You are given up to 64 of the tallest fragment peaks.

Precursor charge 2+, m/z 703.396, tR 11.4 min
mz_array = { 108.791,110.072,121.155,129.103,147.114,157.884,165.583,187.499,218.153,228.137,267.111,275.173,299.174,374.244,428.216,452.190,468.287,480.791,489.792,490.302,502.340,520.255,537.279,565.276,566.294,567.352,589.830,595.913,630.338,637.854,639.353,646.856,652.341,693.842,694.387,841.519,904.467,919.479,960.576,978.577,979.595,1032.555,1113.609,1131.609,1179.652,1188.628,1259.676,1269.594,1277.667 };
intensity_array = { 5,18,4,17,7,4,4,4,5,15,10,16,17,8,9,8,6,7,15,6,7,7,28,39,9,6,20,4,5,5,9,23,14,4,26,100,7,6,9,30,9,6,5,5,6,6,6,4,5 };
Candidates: {"INAEHPIEKVGAK": "high, 99%"}
PTMs: none | Chemical formula: C62H104N18O19 | Calculated mass: 1404.7725 Da | Bond coverage: 10 of 12 | Observed mass: 1404.777 Da | Stretches of unproven order: P6-E8
Interpreted peaks: 110.072 (Imm-H) | 129.103 (y1-H2O) | 147.114 (y1) | 218.153 (y2) | 228.137 (b2) | 267.111 (EH internal) | 275.173 (y3) | 299.174 (b3) | 374.244 (y4) | 428.216 (b4) | 452.190 (NAEH internal) | 468.287 (PIEK internal) | 480.791 (y9-H2O²⁺) | 489.792 (y9²⁺) | 502.340 (y5) | 537.279 (a5) | 565.276 (b5) | 567.352 (PIEKV internal) | 589.830 (y11²⁺) | 630.338 (b12²⁺) | 637.854 (y12-H2O²⁺) | 646.856 (y12²⁺) | 694.387 (parent-H2O²⁺) | 841.519 (y8) | 904.467 (b8) | 960.576 (y9-H2O) | 978.577 (y9) | 1032.555 (b9) | 1113.609 (b10-H2O) | 1131.609 (b10) | 1188.628 (b11) | 1259.676 (b12)

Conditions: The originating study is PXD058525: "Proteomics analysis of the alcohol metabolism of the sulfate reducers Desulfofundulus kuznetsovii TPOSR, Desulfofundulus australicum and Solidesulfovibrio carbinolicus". Recorded for this sample: material: cells; genotype: wild type; treatment: electron donor: methanol; dose: 20 mM; medium: sulfate basal medium with cobalt and vitamin B12; time: mid-exponential phase. Digested with trypsin. Acquired on Orbitrap Exploris 480 with HCD.